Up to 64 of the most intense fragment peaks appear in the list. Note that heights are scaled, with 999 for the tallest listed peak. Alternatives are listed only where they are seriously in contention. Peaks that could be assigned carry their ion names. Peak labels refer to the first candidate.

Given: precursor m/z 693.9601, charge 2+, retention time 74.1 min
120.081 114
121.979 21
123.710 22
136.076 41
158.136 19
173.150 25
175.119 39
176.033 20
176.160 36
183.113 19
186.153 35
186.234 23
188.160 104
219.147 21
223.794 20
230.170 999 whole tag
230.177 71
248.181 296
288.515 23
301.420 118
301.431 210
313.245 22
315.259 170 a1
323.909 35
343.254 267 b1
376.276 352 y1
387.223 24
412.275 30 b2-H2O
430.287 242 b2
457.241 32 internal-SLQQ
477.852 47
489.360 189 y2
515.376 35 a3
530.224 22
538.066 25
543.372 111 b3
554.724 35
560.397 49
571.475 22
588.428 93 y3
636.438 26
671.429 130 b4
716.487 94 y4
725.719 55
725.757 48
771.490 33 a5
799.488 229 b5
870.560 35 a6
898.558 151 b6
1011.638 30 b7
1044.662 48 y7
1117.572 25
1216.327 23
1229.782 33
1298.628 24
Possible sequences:
#1 (+229.16)-LSLQQVIK(+229.16) | almost certain
Chemical formula: C58[13C]8H117N13[15N]2O16
Monoisotopic mass: 1385.9012 Da
Precursor error: +3.2 ppm
Bond coverage: 7 of 7
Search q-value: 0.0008
Source protein: Centrosome-associated protein CEP250 (Cep250, Q60952)
Protein's organism: Mus musculus
Residues whose order the peaks leave open: none

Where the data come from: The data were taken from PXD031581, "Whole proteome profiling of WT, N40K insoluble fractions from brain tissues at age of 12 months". The sample is from Mus musculus. Conditions of this sample: run type: fraction series; material: hippocampus; time: 12 months of age; extract: RIPA-insoluble fraction (8 M urea, 2% SDS); tmt mix: wild type and N40K transgenic; fraction: 32. Proteins were digested with trypsin. Spectra were recorded on Q Exactive HF using HCD fragmentation.